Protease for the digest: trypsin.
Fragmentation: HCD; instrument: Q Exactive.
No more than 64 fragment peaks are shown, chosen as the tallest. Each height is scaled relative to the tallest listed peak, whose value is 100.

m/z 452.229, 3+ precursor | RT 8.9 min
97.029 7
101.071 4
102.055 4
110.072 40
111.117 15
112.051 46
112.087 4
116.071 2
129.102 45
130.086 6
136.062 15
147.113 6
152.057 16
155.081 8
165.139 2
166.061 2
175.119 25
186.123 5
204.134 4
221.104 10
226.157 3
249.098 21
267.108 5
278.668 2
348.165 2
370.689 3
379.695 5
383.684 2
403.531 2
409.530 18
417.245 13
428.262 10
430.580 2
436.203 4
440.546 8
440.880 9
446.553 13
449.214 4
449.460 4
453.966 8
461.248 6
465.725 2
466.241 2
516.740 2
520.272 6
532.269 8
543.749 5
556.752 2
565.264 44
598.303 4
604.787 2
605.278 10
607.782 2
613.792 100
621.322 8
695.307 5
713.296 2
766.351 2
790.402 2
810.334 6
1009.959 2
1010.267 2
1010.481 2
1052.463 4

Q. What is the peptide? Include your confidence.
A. KPPRDNDDIER (99%)

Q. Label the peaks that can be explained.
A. 102.055 = immonium E, 112.087 = immonium R-NH3, 175.119 = y1, 226.157 = b2, 409.530 = y10^3+, 417.245 = y3, 446.553 = parent-NH3^3+, 466.241 = internal PPRD, 516.740 = y8^2+, 532.269 = y4, 556.752 = y9-NH3^2+, 565.264 = y9^2+, 604.787 = y10-H2O^2+, 605.278 = y10-NH3^2+, 613.792 = y10^2+, 695.307 = internal PPRDND